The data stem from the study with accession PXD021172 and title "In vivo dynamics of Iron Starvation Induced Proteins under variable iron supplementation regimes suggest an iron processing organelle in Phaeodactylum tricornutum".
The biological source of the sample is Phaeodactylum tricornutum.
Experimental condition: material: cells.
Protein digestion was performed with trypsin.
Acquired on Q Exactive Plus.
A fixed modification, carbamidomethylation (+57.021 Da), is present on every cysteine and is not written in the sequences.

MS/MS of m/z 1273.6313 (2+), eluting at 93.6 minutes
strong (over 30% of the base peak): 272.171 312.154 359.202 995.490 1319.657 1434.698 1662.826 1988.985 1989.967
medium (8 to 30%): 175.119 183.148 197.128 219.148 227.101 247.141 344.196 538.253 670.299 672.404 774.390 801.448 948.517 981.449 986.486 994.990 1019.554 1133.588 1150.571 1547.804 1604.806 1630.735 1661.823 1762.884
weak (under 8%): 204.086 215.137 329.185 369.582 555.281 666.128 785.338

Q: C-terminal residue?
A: Residue: arginine (R).

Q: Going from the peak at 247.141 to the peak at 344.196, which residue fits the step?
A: Here the gap is 97.055, a match for proline (P) with its residue mass of 97.053.

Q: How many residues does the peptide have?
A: Peptide length = 23 residues.

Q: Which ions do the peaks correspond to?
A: 312.154 = int. PVD | 359.202 = y3 | 1988.985 = y18 | 1319.657 = y11 | 995.490 = y18++ isotope | 1662.826 = y15 isotope | 1434.698 = y12 | 272.171 = y2 | 1762.884 = y16 | 1661.823 = y15 | 994.990 = y18++ | 197.128 = int. VP | 948.517 = y8 | 672.404 = y6 | 219.148 = a2 | 175.119 = y1 | 1604.806 = y14 | 1019.554 = y9 | 1150.571 = y21++ | 801.448 = y7 | 1547.804 = y13 | 774.390 = y13++ | 344.196 = b3 | 1133.588 = y10 | 247.141 = b2 | 981.449 = b10-H2O | 986.486 = y18-NH3++ | 227.101 = int. PE | 538.253 = int. PVDPE | 329.185 = int. TGGL

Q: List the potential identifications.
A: FVPVDPETGGLDWNAFESLLSPR (prob. 99%)

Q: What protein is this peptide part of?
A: cysteine desulfurase (PTTT1_LOCUS52716, A0A8J9X7E9), residues 212 to 234.

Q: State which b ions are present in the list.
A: b2 and b3.